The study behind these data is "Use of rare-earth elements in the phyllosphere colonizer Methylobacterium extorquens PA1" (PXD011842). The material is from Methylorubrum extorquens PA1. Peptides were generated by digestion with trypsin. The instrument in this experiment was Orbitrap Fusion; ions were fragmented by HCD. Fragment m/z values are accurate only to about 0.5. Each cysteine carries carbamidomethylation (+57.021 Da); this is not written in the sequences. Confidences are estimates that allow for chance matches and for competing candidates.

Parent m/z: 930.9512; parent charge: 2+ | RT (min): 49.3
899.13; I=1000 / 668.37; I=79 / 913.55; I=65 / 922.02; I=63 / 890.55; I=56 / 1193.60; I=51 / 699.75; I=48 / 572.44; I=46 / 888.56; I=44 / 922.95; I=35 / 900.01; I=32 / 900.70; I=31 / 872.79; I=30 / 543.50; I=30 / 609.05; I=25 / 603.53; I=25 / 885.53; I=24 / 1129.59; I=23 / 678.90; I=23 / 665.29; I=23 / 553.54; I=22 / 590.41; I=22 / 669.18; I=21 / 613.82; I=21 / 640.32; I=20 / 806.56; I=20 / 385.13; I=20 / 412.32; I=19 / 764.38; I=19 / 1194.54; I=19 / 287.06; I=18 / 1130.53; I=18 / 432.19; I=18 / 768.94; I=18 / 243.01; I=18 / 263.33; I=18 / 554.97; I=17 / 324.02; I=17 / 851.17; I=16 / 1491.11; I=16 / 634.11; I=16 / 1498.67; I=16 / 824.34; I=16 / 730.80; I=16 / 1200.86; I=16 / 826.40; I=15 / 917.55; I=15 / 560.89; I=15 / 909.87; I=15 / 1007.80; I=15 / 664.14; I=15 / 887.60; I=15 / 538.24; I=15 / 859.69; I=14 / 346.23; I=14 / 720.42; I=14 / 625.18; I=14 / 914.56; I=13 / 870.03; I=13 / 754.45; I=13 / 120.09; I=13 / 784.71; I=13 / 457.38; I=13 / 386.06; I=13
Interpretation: RLEAM[Oxidation]SFGVADYAASTR
Confidence: 0.90
Runners-up: none found
Mods: oxidation on M5
Formula: C79H125N23O27S
Intensity explained: 13%
Cleavages seen: 2 of 16
Protein's organism: Methylorubrum extorquens
Neutral mass: 1859.888 Da
Order taken from the database: R1-D11, A13-R17
Labelled peaks:
899.13; I=1000 [?] / 668.37; I=79 [y6] / 913.55; I=65 [?] / 922.02; I=63 [p-H2O++] / 890.55; I=56 [b8-H2O] / 1193.60; I=51 [b11] / 699.75; I=48 [?] / 572.44; I=46 [?] / 888.56; I=44 [?] / 922.95; I=35 [?] / 900.01; I=32 [?] / 900.70; I=31 [?] / 872.79; I=30 [?] / 543.50; I=30 [?] / 609.05; I=25 [?] / 603.53; I=25 [?] / 885.53; I=24 [?] / 1129.59; I=23 [?] / 678.90; I=23 [b12++] / 665.29; I=23 [?] / 553.54; I=22 [?] / 590.41; I=22 [?] / 669.18; I=21 [y6 iso1] / 613.82; I=21 [y12-H2O++] / 640.32; I=20 [?] / 806.56; I=20 [?] / 385.13; I=20 [?] / 412.32; I=19 [?] / 764.38; I=19 [?] / 1194.54; I=19 [b11 iso1] / 287.06; I=18 [?] / 1130.53; I=18 [?] / 432.19; I=18 [?] / 768.94; I=18 [?] / 243.01; I=18 [?] / 263.33; I=18 [?] / 554.97; I=17 [?] / 324.02; I=17 [?] / 851.17; I=16 [?] / 1491.11; I=16 [?] / 634.11; I=16 [?] / 1498.67; I=16 [?] / 824.34; I=16 [?] / 730.80; I=16 [?] / 1200.86; I=16 [?] / 826.40; I=15 [?] / 917.55; I=15 [?] / 560.89; I=15 [?] / 909.87; I=15 [?] / 1007.80; I=15 [?] / 664.14; I=15 [?] / 887.60; I=15 [?] / 538.24; I=15 [?] / 859.69; I=14 [?] / 346.23; I=14 [?] / 720.42; I=14 [?] / 625.18; I=14 [?] / 914.56; I=13 [?] / 870.03; I=13 [?] / 754.45; I=13 [?] / 120.09; I=13 [?] / 784.71; I=13 [?] / 457.38; I=13 [?] / 386.06; I=13 [?]